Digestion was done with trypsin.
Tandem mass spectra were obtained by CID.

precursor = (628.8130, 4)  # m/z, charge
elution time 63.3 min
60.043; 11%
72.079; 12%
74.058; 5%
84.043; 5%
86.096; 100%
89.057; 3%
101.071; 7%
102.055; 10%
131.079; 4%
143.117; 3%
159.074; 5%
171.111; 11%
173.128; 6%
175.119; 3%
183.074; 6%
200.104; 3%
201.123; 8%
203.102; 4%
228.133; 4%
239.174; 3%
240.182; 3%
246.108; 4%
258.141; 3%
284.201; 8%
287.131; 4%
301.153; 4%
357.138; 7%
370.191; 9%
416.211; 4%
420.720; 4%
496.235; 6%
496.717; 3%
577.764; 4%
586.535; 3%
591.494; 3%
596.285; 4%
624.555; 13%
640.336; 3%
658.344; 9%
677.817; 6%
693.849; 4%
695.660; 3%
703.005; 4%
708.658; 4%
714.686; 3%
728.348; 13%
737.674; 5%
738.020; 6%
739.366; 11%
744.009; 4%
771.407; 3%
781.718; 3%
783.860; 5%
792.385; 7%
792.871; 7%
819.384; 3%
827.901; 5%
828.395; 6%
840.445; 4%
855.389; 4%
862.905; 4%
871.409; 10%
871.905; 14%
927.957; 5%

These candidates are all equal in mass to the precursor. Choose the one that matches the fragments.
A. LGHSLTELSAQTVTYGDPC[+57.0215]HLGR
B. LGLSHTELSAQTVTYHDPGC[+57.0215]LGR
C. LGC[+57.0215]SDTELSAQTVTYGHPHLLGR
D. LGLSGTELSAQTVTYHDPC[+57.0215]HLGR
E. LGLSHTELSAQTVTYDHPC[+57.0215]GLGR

Candidate D: LGLSGTELSAQTVTYHDPC[+57.0215]HLGR.

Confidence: almost certain
Matched peaks: 86.10: imm L/I, 871.91: y15²⁺ 13C, 728.35: y12²⁺, 624.56: parent-NH3⁴⁺, 72.08: imm V, 739.37: y6, 171.11: b2, 871.41: y15²⁺, 102.06: imm E, 658.34: b7, 370.19: y6²⁺, 201.12: internal LS, 284.20: b3, 792.39: y13²⁺, 101.07: imm Q, 828.40: y14²⁺ 13C, 173.13: internal LS-CO, 496.24: y8²⁺, 677.82: y11²⁺, 783.86: y13-NH3²⁺, 827.90: y14²⁺, 927.96: y16²⁺, 246.11: internal SGT, 862.91: y15-NH3²⁺, 301.15: internal AQT, 840.45: b9-H2O, 577.76: y9²⁺, 200.10: internal AQ, 819.38: y14-NH3²⁺, 175.12: y1, 714.69: y19³⁺, 695.66: y18³⁺, 143.12: a2, 640.34: b7-H2O